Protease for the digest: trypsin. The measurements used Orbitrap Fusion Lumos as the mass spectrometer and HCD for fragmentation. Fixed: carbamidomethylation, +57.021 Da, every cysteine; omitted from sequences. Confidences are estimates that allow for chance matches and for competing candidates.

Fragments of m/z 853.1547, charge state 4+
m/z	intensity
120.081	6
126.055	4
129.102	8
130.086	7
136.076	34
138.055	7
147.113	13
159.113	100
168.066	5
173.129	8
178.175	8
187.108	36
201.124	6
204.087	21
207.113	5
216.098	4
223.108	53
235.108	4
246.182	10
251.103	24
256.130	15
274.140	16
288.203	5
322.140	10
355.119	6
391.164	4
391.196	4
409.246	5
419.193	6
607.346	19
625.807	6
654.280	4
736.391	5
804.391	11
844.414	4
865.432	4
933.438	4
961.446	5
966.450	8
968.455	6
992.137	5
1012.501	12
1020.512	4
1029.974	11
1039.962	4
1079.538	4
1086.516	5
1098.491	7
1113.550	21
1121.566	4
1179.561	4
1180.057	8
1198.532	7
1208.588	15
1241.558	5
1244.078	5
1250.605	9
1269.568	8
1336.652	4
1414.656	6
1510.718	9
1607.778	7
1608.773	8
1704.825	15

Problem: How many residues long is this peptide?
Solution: 29 amino acid residues.

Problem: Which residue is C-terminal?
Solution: K (lysine).

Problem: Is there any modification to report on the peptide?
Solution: No.

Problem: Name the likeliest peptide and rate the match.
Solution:
#1 SVSYASTNLEWLHGCPPPYHTFEEPTYVK | 0.99

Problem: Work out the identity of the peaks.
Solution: a2 (159.113) | int(SY-CO) (223.108) | b2 (187.108) | imm(Y) (136.076) | int(SY) (251.103) | y9 (1113.550) | y5 (607.346) | b3 (274.140) | b3-H2O (256.130) | y14 (1704.825) | y1 (147.113) | y8 (1012.501) | y17^2+ (1029.974) | y13^2+ (804.391) | y2 (246.182) | int(SYA) (322.140) | y12 (1510.718) | y10 (1250.605) | y1-H2O (129.102) | y19^2+ iso1 (1180.057) | y13 iso1 (1608.773) | y13 (1607.778) | y1-NH3 (130.086) | y10^2+ (625.807) | imm(F) (120.081) | int(HGC) (355.119) | b4-H2O (419.193) | y16^2+ (961.446) | y3 (409.246) | y6 (736.391) | y20^2+ (1244.078) | int(YA-CO) (207.113) | y18^2+ (1086.516) | y19^2+ (1179.561) | y7 (865.432) | int(YA) (235.108) | int(TN) (216.098)

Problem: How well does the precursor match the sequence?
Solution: We calculate m/z 853.1513, so the error is +4.0 ppm.

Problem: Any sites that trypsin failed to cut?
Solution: No, none.

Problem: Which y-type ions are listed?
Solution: y1, y2, y3, y5, y6, y7, y8, y9, y10, y12, y13, y14, y16, y17, y18, y19 and y20.